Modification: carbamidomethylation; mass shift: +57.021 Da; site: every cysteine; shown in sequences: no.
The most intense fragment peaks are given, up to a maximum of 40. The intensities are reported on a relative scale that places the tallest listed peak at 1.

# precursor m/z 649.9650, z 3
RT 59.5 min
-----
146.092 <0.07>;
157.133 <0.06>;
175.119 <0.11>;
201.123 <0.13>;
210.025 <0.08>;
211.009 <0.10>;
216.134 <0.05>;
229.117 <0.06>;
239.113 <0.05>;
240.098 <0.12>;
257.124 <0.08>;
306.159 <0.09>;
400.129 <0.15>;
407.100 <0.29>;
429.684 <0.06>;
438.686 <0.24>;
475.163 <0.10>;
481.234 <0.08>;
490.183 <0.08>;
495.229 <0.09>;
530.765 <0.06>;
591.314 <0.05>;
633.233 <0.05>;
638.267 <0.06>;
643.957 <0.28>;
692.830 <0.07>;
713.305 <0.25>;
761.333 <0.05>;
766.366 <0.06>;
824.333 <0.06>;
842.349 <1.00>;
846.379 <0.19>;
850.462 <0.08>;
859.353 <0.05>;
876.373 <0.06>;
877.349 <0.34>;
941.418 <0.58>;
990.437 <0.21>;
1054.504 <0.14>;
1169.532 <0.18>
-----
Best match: QQCFSKDIVEN[Ammonia-loss]YFMR 70%
Ions assigned: 175.119 (y1), 306.159 (y2), 713.305 (y5), 842.349 (y6), 941.418 (y7), 1054.504 (y8), 1169.532 (y9), 692.830 (y11^2), 766.366 (y12^2), 846.379 (y13^2), 257.124 (b2), 824.333 (y6-18), 239.113 (b2-18), 240.098 (b2-17), 400.129 (b3-17), 761.333 (b6-18), 876.373 (b7-18), 877.349 (b7-17), 438.686 (b7-18^2), 990.437 (b8-17), 495.229 (b8-18^2), 643.957 (prec-18^3), 201.123 (internal DI-28), 216.134 (internal SK), 229.117 (internal DI)

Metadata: The sample was prepared from Homo sapiens. Proteolysis was carried out with trypsin. Which instrument and fragmentation? Q Exactive and HCD.